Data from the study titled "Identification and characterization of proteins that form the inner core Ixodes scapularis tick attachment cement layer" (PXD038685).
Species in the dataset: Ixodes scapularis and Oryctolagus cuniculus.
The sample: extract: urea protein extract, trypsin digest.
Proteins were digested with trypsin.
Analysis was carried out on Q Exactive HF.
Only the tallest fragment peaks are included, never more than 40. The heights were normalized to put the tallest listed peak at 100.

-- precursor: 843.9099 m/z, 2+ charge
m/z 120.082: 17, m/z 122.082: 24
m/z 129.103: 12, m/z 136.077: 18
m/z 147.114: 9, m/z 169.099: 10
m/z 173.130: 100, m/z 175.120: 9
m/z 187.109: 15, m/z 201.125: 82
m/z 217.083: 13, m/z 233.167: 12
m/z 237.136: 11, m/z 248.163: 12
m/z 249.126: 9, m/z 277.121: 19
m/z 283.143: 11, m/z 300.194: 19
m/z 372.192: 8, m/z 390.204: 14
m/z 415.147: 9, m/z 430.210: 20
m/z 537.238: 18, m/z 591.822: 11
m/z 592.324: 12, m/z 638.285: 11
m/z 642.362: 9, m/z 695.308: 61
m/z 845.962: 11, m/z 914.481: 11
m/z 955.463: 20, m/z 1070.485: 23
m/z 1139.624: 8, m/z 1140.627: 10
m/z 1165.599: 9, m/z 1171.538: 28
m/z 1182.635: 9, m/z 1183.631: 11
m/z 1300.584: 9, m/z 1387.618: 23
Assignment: SIVSETDIFGTC[+57.0215]ETK
Match probability: 0.90
Formula: C71H115N17O28S | Cleavages seen: 11 of 14 | From protein: Vitellogenin domain-containing protein (IscW_ISCW004526, B7PH02) | Residues: 54-68 | Measured neutral mass: 1685.805 Da
Peak annotations: y_1 (147.114); y_2 (248.163); y_4 (537.238); y_5 (638.285); y_6 (695.308); y_8 (955.463); y_9 (1070.485); y_10 (1171.538); y_11 (1300.584); y_12 (1387.618); b_2 (201.125); b_3 (300.194); y_1-H2O (129.103); a_2 (173.130); VS-H2O internal (169.099); VS internal (187.109); SE internal (217.083); immonium F (120.082)